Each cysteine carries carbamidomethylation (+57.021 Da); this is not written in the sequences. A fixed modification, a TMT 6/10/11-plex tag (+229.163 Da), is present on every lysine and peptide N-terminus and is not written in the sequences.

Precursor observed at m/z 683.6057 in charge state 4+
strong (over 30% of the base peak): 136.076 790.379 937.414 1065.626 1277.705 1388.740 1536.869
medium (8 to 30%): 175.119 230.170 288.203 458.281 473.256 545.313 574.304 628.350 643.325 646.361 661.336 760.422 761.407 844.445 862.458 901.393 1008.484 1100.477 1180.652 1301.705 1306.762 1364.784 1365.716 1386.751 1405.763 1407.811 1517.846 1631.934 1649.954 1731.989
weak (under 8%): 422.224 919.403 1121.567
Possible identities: {"GGETSEM(ox)YLIQPDSSVKPYR": "very high"}
Mods: oxidation on M7; Formula: C114[13C]8H193N27[15N]2O39S; Theoretical neutral mass: 2730.3940 Da; Order not shown by the fragments: G1-E3, S14-Y19
Identified fragments: [(1277.705, "y(9)"), (1065.626, "y(7)"), (136.076, "immonium Y"), (1388.740, "y(10)-NH3"), (790.379, "b(6)"), (937.414, "b(7)"), (230.170, "cleaved tag"), (1405.763, "y(10)"), (175.119, "y(1)"), (574.304, "b(4)"), (1631.934, "y(12)"), (643.325, "b(5)-H2O"), (661.336, "b(5)"), (1100.477, "b(8)"), (473.256, "b(3)"), (1180.652, "y(8)"), (1121.567, "y(17)-NH3^2"), (919.403, "b(7)-H2O")]

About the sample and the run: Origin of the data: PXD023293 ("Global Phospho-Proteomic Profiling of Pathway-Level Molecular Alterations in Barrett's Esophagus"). Material from Homo sapiens was analysed. The sample: material: esophageal biopsy; multiplexed: Barrett's esophagus, paired adjacent normal and non-Barrett's control biopsies. Digestion: trypsin. The instrument was Q Exactive HF-X. Processing: isotope clusters collapsed and converted to charge 1; other peaks left as measured.